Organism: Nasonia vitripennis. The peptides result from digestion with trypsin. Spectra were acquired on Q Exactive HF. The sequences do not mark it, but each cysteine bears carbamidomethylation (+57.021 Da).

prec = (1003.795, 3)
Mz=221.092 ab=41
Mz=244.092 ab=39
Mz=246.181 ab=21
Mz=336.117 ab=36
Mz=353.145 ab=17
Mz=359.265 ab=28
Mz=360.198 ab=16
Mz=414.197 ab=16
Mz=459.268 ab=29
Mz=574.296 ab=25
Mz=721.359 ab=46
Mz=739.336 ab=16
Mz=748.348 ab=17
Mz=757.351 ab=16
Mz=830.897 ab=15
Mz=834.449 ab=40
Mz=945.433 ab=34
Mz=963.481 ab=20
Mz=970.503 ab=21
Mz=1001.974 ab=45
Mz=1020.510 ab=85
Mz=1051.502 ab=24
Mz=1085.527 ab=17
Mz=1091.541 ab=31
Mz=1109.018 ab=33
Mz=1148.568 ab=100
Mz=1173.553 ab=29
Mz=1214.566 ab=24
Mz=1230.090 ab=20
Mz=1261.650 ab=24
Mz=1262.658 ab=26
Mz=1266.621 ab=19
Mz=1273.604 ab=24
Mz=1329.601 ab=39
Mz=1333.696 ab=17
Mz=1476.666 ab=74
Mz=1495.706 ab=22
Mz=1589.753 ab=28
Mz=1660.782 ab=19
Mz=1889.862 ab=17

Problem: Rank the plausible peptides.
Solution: GYDQSLEDVLNDAIFDEDHDEMVLVK - high, 99%

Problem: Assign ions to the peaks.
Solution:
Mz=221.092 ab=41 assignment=b(2)
Mz=244.092 ab=39 assignment=internal-DQ
Mz=246.181 ab=21 assignment=y(2)
Mz=336.117 ab=36 assignment=b(3)
Mz=353.145 ab=17 assignment=none
Mz=359.265 ab=28 assignment=y(3)
Mz=360.198 ab=16 assignment=none
Mz=414.197 ab=16 assignment=internal-LNDA
Mz=459.268 ab=29 assignment=none
Mz=574.296 ab=25 assignment=none
Mz=721.359 ab=46 assignment=none
Mz=739.336 ab=16 assignment=none
Mz=748.348 ab=17 assignment=none
Mz=757.351 ab=16 assignment=none
Mz=830.897 ab=15 assignment=y(14)^2
Mz=834.449 ab=40 assignment=none
Mz=945.433 ab=34 assignment=y(16)^2
Mz=963.481 ab=20 assignment=none
Mz=970.503 ab=21 assignment=y(8)
Mz=1001.974 ab=45 assignment=y(17)^2
Mz=1020.510 ab=85 assignment=none
Mz=1051.502 ab=24 assignment=y(18)^2
Mz=1085.527 ab=17 assignment=y(9)
Mz=1091.541 ab=31 assignment=none
Mz=1109.018 ab=33 assignment=y(19)^2
Mz=1148.568 ab=100 assignment=none
Mz=1173.553 ab=29 assignment=y(20)^2
Mz=1214.566 ab=24 assignment=y(10)
Mz=1230.090 ab=20 assignment=y(21)^2
Mz=1261.650 ab=24 assignment=none
Mz=1262.658 ab=26 assignment=none
Mz=1266.621 ab=19 assignment=none
Mz=1273.604 ab=24 assignment=y(22)^2
Mz=1329.601 ab=39 assignment=y(11)
Mz=1333.696 ab=17 assignment=none
Mz=1476.666 ab=74 assignment=y(12)
Mz=1495.706 ab=22 assignment=none
Mz=1589.753 ab=28 assignment=y(13)
Mz=1660.782 ab=19 assignment=y(14)
Mz=1889.862 ab=17 assignment=y(16)

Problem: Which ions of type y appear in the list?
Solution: y2, y3, y8, y9, y10, y11, y12, y13, y14, y16, y17, y18, y19, y20, y21 and y22.

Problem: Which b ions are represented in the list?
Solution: b2 and b3.

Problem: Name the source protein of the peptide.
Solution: GTP cyclohydrolase 1 (100121765, A0A7M7TD10), residues 117 to 142.

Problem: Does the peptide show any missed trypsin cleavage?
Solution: It has none.